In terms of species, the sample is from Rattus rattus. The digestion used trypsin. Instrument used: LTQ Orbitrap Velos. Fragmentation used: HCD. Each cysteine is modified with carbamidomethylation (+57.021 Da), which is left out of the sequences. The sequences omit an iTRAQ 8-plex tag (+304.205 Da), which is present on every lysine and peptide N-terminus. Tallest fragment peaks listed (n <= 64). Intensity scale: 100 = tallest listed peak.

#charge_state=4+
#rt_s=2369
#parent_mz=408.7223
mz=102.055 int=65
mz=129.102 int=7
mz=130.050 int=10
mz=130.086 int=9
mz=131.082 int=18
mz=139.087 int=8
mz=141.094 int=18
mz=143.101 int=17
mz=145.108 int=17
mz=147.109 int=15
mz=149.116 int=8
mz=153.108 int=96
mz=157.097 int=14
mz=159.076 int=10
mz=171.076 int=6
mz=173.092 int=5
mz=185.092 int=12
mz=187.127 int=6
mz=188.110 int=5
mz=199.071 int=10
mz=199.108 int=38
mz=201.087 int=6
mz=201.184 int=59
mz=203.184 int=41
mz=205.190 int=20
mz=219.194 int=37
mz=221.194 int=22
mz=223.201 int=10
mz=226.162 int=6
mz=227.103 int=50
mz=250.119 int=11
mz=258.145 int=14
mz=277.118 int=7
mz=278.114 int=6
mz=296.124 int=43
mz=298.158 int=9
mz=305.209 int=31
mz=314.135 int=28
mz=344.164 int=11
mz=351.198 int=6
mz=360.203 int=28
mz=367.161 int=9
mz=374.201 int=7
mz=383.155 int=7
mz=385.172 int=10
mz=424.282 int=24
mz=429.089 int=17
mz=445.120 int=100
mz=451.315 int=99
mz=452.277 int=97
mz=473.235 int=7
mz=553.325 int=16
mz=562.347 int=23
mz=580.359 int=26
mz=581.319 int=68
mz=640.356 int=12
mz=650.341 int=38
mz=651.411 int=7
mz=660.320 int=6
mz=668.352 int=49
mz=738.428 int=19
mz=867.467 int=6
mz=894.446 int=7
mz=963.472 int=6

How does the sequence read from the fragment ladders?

Precursor: m/z 408.7223; charge: 4+; neutral mass: 1630.860 Da.

The y series is read from the C-terminus and starts from water plus a proton (19.018):
y1 451.315: +432.297 = K(+304.21)
y2 580.359: +129.044 = E
y4 738.428: +158.069 = tentatively A + S, or G + T, order unknown
y5 867.467: +129.039 = E
From the end of the y ladder to the whole peptide (MH+): 764.40 = a stretch that the mass alone does not identify

b ladder, starting at 1.007 for a proton, read from the N-terminus:
b1 452.277: +451.270 = F with the terminal +304.21
b2 581.319: +129.042 = E
b3 668.352: +87.033 = S
b5 894.446: +226.094 = tentatively E + P, order unknown

Between the cleavages of b 668.352 and y 867.467, by the precursor mass: 97.06 = P

What the steps support is FESPE(158.069 Da)EK; they leave the rest open.

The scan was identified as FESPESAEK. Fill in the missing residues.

Gap 158.069 -> SA (158.069)
The peptide's calculated mass is 1630.866 Da.

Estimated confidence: 0.99
Matched peaks:
102.06 → immonium E
226.16 → y1++
296.12 → internal-ESP-H2O
305.21 → cleaved tag
314.14 → internal-ESP
385.17 → internal-PESA
424.28 → a1
451.32 → y1
452.28 → b1
553.33 → a2
562.35 → y2-H2O
580.36 → y2
581.32 → b2
640.36 → a3
650.34 → b3-H2O
668.35 → b3
738.43 → y4
867.47 → y5
894.45 → b5
963.47 → b6-H2O